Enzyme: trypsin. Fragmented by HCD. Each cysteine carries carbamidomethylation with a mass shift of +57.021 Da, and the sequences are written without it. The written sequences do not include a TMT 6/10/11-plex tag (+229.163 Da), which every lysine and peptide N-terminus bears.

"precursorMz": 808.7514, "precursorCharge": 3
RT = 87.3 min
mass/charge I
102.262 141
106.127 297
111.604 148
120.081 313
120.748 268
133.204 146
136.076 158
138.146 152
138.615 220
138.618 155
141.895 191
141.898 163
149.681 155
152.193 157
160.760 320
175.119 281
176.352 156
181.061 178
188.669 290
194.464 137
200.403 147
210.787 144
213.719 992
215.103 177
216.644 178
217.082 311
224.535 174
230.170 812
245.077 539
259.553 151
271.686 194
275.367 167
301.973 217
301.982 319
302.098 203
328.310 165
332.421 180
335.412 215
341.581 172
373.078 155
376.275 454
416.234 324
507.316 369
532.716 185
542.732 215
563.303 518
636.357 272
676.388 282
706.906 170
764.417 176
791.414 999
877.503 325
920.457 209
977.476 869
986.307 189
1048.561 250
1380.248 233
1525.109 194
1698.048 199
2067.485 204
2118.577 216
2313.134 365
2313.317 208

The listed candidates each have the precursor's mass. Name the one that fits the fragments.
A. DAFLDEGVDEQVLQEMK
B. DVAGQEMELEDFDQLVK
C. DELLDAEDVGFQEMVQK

A

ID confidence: secure
Fragment annotation:
mz,ion
376.275,y1
507.316,y2
636.357,y3
764.417,y4
877.503,y5
416.234,b2
563.303,b3
676.388,b4
791.414,b5
920.457,b6
977.476,b7
302.098,int. DEG
120.081,immonium F
230.170,tag ion